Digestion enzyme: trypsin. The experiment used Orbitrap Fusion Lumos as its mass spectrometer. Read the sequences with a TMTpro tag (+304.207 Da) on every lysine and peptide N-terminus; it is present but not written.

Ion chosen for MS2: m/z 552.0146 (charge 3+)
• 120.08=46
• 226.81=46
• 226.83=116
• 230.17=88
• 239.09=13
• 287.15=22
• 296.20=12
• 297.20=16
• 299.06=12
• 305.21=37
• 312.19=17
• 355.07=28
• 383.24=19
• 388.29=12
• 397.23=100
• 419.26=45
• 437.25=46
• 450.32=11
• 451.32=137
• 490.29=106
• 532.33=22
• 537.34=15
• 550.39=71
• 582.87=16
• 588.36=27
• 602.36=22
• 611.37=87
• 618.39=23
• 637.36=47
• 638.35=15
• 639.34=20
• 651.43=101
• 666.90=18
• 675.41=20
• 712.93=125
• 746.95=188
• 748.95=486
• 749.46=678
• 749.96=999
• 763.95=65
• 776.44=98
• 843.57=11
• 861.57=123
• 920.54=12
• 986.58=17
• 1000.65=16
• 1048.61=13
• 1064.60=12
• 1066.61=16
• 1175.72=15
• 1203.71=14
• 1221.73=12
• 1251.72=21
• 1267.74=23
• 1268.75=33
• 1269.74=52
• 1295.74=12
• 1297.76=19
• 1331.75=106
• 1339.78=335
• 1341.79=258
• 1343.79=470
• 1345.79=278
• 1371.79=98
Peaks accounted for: 120.08 -> F immonium | 305.21 -> whole tag | 397.23 -> b4++ | 419.26 -> b1+ | 437.25 -> b5-NH3++ | 451.32 -> y1+ | 490.29 -> b2+ | 550.39 -> y2+ | 582.87 -> y7++ | 602.36 -> b8++ | 618.39 -> y8++ | 637.36 -> b3+ | 651.43 -> y3+ | 776.44 -> b4-NH3+ | 843.57 -> y5-H2O+ | 861.57 -> y5+ | 986.58 -> b6-NH3+ | 1000.65 -> y6-NH3+ | 1175.72 -> a8+ | 1203.71 -> b8+
Potential peptides:
#1 NAFRPLTVK: 99%
Precursor error: -0.2 ppm; Intensity explained: 18%; Cleavages seen: 7 of 8; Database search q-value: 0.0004